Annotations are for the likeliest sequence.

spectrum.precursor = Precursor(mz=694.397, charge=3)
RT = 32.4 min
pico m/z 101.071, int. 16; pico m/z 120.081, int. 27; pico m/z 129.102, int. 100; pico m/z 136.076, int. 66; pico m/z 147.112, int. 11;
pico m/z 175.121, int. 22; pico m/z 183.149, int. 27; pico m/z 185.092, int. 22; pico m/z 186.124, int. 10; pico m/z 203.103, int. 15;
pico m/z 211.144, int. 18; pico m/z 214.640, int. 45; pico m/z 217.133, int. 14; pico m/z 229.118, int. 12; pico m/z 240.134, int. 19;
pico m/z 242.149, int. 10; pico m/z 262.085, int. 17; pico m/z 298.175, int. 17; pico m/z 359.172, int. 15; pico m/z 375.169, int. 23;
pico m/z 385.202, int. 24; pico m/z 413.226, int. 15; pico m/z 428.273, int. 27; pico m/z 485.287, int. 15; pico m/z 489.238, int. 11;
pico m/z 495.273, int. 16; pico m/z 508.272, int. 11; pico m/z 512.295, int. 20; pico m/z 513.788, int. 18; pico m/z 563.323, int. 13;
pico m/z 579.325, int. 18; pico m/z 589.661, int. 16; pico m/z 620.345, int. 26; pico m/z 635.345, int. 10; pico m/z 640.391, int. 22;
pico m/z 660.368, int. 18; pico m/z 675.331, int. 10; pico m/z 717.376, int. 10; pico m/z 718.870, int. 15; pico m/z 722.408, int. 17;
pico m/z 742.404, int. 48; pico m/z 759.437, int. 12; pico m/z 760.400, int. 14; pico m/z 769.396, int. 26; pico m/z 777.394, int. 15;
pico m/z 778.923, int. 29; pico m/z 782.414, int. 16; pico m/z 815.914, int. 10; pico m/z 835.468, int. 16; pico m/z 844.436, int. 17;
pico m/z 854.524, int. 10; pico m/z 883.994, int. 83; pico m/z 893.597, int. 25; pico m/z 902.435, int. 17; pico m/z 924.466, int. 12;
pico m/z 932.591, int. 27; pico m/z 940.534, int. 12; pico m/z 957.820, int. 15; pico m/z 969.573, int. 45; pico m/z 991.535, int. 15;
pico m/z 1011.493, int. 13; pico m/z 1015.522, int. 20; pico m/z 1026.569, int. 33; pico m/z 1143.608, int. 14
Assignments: 147.112 -> y(1) +K, 932.591 -> y(8), 242.149 -> b(2) +IQ, 129.102 -> y(1)-H2O, 101.071 -> immonium Q, 120.081 -> immonium F, 136.076 -> immonium Y
Match: IQDKFFAGKNPLYISVIK
Probability: 60%
Alternatives: something unlisted, probability 40%

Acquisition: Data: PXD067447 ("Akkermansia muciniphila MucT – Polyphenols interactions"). Source organism: Akkermansia muciniphila ATCC BAA-835. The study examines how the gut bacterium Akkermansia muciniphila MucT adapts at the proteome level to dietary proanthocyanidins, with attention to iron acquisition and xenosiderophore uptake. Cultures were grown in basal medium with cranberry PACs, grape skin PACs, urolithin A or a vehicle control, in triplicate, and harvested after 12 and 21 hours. Sample conditions: strain: MucT (ATCC BAA-835); material: cells; medium: basal medium; treatment: vehicle control; time: 12 h. The protease here was trypsin. Instrument = Orbitrap Exploris 480; fragmentation = HCD.